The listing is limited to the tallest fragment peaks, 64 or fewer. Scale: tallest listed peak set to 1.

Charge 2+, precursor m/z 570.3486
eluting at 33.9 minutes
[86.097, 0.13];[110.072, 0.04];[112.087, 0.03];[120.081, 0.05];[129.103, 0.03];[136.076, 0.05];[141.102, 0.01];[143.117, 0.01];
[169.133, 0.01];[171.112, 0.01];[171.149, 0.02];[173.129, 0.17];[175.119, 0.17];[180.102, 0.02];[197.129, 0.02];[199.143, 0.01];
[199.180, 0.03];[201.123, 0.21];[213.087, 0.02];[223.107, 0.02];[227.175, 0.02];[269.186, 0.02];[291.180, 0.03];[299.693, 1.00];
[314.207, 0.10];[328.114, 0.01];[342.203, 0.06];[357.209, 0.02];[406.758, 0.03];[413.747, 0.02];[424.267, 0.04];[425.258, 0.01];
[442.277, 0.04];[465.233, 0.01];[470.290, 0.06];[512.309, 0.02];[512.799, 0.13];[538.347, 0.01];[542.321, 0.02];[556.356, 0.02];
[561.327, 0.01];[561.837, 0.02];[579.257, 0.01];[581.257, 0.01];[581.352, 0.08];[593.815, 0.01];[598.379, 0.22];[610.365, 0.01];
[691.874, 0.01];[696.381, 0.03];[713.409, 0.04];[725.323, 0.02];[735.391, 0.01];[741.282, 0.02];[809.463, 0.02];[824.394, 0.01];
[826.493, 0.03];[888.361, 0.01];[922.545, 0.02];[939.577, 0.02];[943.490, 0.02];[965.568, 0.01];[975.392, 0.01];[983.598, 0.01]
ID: SILLDPAVRR (firm, 99%)
Monoisotopic mass: 1138.6822 Da; Mass error: +0.4 ppm; Protein match: Multifunctional fusion protein (glyQS, Q0RP65); Species: Frankia alni; Stretches of unproven order: S1-I2, P6-V8
Annotated peaks: 299.693 = y5++; 598.379 = y5; 201.123 = b2; 173.129 = a2; 175.119 = y1; 86.097 = imm(L/I); 314.207 = b3; 581.352 = y5-NH3; 342.203 = internal-LLD; 470.290 = y8++; 424.267 = internal-PAVR; 713.409 = y6; 696.381 = y6-NH3; 112.087 = imm(R-NH3); 291.180 = y5-NH3++; 199.180 = internal-IL-CO; 826.493 = y7; 922.545 = y8-NH3; 809.463 = b8; 413.747 = y7++; 542.321 = b5; 227.175 = internal-IL; 561.837 = parent-NH3++; 213.087 = internal-DP; 939.577 = y8; 357.209 = y6++; 965.568 = b9; 171.112 = internal-AV; 143.117 = internal-AV-CO

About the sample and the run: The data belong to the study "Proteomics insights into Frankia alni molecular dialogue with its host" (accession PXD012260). The sample under study is from Frankia alni ACN14a. Sample conditions: strain: ACN14a. Protease: trypsin. Data acquired on Q Exactive.